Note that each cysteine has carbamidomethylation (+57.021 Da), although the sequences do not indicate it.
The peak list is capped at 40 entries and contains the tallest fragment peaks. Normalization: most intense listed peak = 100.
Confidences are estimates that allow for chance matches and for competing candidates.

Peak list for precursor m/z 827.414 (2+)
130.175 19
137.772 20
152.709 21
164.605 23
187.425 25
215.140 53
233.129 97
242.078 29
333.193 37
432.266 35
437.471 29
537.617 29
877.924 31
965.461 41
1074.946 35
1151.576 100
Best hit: EIPYSVMSDSIVWK
Certainty: 0.90
Elemental formula: C76H116N16O23S
Calculated mass: 1652.8120 Da
Share of listed intensity explained: 42%
Backbone bonds with an ion: 4 of 13
Protein: Phosphatidylinositol-glycan biosynthesis class X protein (LOC113498832, A0A7E5W392)
Precursor neutral mass: 1652.813 Da
Stretches of unproven order: E1-Y4, S5-V6, M7-I11, W13-K14
Ion assignments:
- 215.14: a2
- 333.19: y2
- 432.27: y3
- 965.46: y8
- 1151.58: y10

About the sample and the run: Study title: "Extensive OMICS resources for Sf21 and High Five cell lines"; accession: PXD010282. The study covers Spodoptera frugiperda and Trichoplusia ni. Experimental condition: strain: High Five; material: cells; extract: tryptic peptides, high pH reversed-phase prefractionated; method: MaxQuant Andromeda peak list, HCD FTMS. Proteolysis was carried out with trypsin. The software merged each recognised isotope cluster into one peak at charge 1.